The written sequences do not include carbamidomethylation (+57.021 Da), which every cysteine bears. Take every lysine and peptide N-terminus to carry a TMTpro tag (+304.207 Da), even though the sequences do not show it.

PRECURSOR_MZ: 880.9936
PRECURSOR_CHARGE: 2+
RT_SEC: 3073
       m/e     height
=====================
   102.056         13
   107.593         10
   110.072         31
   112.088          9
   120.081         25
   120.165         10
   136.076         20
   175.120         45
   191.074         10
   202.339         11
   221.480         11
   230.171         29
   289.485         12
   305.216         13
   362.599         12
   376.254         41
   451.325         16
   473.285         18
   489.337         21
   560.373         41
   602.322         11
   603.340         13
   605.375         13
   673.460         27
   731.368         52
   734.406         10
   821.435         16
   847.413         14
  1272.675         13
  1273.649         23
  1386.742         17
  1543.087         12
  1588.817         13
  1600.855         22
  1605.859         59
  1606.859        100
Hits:
1. ALALLEDEEQAVR (high, 99%)
Mods: only the fixed ones | Molecular formula: C70[13C]7H130N18[15N]2O26 | Calculated mass: 1759.9641 Da | Mass error: +4.9 ppm | Protein: Extended synaptotagmin-2 (Esyt2, Q3TZZ7) | Protein positions: 87-99 | Protein's organism: Mus musculus | Neutral mass: 1759.973 Da
Fragment assignments: 731.368 [y6+], 175.120 [y1+], 560.373 [b3+], 376.254 [b1+], 673.460 [b4+], 489.337 [b2+], 473.285 [y4+], 305.216 [cleaved tag], 102.056 [imm(E)], 602.322 [y5+], 112.088 [imm(R-NH3)]

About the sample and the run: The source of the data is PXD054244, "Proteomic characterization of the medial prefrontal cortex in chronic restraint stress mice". The sample was prepared from Mus musculus. Sample conditions: material: medial prefrontal cortex. Protease for the digest: trypsin. Instrument | Orbitrap Fusion Lumos.